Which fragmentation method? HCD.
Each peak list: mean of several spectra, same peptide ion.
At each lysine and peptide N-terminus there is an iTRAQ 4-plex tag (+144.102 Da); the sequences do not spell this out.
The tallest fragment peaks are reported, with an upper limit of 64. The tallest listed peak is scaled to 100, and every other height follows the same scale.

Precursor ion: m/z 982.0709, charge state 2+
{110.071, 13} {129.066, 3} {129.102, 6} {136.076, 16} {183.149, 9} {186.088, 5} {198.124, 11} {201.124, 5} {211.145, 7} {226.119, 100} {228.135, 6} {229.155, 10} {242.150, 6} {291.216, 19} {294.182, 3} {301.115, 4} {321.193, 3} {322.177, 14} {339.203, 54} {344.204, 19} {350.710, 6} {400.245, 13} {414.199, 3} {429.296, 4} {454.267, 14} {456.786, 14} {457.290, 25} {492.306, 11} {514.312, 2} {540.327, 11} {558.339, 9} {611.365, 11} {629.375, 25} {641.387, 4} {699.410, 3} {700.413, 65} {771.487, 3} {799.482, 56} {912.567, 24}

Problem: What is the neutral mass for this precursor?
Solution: The calculation (m/z − 1.00728) × 2 returns 1962.127 Da.

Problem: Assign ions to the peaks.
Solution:
* 226.119 = int(PQ)
* 700.413 = b7+
* 799.482 = b8+
* 339.203 = y3-H2O+
* 629.375 = b6+
* 457.290 = b4+
* 912.567 = b9+
* 344.204 = b3+
* 454.267 = y4+
* 198.124 = int(PQ-CO)
* 611.365 = b6-H2O+
* 540.327 = b5-H2O+
* 229.155 = y2+
* 558.339 = b5+
* 211.145 = y2-H2O+
* 242.150 = int(QL)
* 228.135 = int(LN)
* 186.088 = int(NA)
* 429.296 = a4+
* 301.115 = int(NAD)
* 771.487 = a8+
* 414.199 = int(LNAD)

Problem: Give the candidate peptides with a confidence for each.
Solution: GAAITAAVIALNADIPQLP (0.99)

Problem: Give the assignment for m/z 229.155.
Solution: The peak at m/z 229.155 comes from y2+, that is, the last 2 residues (LP), charge 1+.

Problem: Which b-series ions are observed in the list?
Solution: b3, b4, b5, b6, b7, b8 and b9.

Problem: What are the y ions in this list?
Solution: y2 and y4.